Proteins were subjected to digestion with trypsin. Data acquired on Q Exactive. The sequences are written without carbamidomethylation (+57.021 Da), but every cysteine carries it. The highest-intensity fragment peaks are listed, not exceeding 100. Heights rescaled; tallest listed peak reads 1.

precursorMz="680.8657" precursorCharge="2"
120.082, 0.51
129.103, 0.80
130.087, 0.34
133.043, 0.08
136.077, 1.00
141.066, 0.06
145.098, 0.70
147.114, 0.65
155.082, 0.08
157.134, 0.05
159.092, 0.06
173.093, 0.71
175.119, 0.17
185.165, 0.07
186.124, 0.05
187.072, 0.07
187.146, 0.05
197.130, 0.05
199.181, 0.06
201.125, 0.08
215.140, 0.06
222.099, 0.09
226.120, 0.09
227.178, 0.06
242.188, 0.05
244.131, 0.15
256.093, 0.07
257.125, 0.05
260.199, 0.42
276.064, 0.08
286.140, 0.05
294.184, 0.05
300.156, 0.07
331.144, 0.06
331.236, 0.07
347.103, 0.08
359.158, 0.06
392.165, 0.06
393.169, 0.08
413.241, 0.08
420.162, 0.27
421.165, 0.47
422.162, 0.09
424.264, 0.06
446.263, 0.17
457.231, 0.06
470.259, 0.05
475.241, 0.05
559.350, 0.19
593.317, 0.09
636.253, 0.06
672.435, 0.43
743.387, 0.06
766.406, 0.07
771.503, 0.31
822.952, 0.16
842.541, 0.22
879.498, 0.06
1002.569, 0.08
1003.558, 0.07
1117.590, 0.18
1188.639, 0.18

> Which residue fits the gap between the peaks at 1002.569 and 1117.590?
The difference is 115.021, which corresponds to aspartate (D), residue mass 115.027.

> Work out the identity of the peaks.
129.103 [y1-H2O]; 130.087 [y1-NH3]; 133.043 [imm. C(cam)]; 145.098 [a2]; 147.114 [y1]; 155.082 [b2-H2O]; 173.093 [b2]; 187.072 [int(AD)]; 199.181 [int(IL-CO)]; 226.120 [b3-H2O]; 227.178 [int(IL)]; 242.188 [y2-H2O]; 244.131 [b3]; 260.199 [y2]; 300.156 [int(LDA)]; 331.144 [int(CAV)]; 331.236 [y3]; 347.103 [int(ADC)]; 359.158 [b4]; 413.241 [int(ILDA)]; 446.263 [y4]; 559.350 [y5]; 672.435 [y6]; 771.503 [y7]; 842.541 [y8]; 1002.569 [y9]; 1117.590 [y10]; 1188.639 [y11]

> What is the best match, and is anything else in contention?
1) TAADCAVILDAIK: 0.99

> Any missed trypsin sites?
Missed cleavages: none.

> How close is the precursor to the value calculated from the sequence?
By calculation the m/z is 680.8607, which means an error of +7.4 ppm.